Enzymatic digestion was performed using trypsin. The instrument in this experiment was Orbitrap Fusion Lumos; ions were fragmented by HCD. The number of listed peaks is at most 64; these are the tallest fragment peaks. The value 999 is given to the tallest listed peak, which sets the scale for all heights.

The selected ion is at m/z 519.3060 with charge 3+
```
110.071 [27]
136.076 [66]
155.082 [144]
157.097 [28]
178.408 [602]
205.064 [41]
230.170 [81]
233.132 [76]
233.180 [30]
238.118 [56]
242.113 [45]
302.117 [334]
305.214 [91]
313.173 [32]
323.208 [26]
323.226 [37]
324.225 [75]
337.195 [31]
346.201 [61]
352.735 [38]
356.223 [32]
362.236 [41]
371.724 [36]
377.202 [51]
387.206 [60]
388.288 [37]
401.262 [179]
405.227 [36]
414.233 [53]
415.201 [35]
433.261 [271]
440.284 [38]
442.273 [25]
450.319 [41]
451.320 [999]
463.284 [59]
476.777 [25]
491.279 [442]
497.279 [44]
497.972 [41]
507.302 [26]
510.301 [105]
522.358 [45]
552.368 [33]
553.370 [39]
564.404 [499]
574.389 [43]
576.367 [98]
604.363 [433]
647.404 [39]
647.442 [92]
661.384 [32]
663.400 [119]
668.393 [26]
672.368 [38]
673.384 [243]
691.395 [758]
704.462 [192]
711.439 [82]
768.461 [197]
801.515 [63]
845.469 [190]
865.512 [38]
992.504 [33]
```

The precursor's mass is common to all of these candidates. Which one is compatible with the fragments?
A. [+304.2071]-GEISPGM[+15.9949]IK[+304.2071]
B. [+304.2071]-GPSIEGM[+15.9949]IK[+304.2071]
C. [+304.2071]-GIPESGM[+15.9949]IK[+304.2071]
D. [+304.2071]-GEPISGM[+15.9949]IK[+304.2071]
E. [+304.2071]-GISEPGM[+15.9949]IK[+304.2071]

A, [+304.2071]-GEISPGM[+15.9949]IK[+304.2071]. The counts of b and y ions that match are 14 for A, 8 for B, 8 for C, 9 for D and 11 for E.

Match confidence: 99%
Annotation: 155.082 internal PG | 205.064 internal GM[+15.9949] | 242.113 internal SPG | 302.117 internal PGM[+15.9949] | 305.214 intact tag | 324.225 y3-CH4SO²⁺ | 356.223 y3²⁺ | 362.236 b1 | 401.262 y5-CH4SO²⁺ | 415.201 internal PGM[+15.9949]I | 433.261 y5²⁺ | 451.320 y1 | 463.284 a2 | 476.777 y6²⁺ | 491.279 b2 | 497.972 precursor-CH4SO³⁺ | 564.404 y2 | 576.367 a3 | 604.363 b3 | 647.442 y3-CH4SO | 663.400 a4 | 673.384 b4-H2O | 691.395 b4 | 704.462 y4-CH4SO | 711.439 y3 | 768.461 y4 | 801.515 y5-CH4SO | 845.469 b6 | 865.512 y5 | 992.504 b7